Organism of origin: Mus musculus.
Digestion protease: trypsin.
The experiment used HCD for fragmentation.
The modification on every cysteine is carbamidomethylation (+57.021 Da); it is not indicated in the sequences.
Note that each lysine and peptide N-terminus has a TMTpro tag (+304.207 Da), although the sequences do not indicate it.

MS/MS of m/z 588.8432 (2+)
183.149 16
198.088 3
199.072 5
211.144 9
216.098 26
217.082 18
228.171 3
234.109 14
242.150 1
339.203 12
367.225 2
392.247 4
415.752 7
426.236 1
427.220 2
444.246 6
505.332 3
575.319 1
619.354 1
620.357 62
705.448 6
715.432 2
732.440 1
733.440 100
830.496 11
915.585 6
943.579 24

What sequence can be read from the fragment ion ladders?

Precursor (2+) at m/z 588.8432: neutral mass 1175.672 Da.

b ions read from the N-terminal end; the starting point is a proton (1.007):
b1 392.247: +391.240 = S with the terminal +304.21
b2 505.332: +113.085 = L/I
b3 620.357: +115.025 = D
b4 733.440: +113.083 = L/I
b5 830.496: +97.056 = P
b6 943.579: +113.083 = L/I
From the final b ion to the whole peptide (MH+ minus water): 215.09 = possibly N + T, or Q + S

That gives SLDLPL[215.09 Da]; these steps do not settle the rest. L stands for leucine or isoleucine, which have the same mass.

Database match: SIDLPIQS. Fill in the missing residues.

215.09: QS, 215.091 by calculation
Total: 1175.672 Da calculated, 1175.672 Da from the precursor.

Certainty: 0.99
Peak annotations: {"733.44": "b4", "620.36": "b3", "216.10": "y2-H2O", "943.58": "b6", "217.08": "y2-NH3", "183.15": "LP-CO internal", "234.11": "y2", "339.20": "PIQ internal", "830.50": "b5", "211.14": "LP internal", "915.59": "a6", "705.45": "a4", "444.25": "y4", "392.25": "b1", "505.33": "b2", "427.22": "y4-NH3", "715.43": "b4-H2O", "242.15": "IQ internal", "426.24": "y4-H2O"}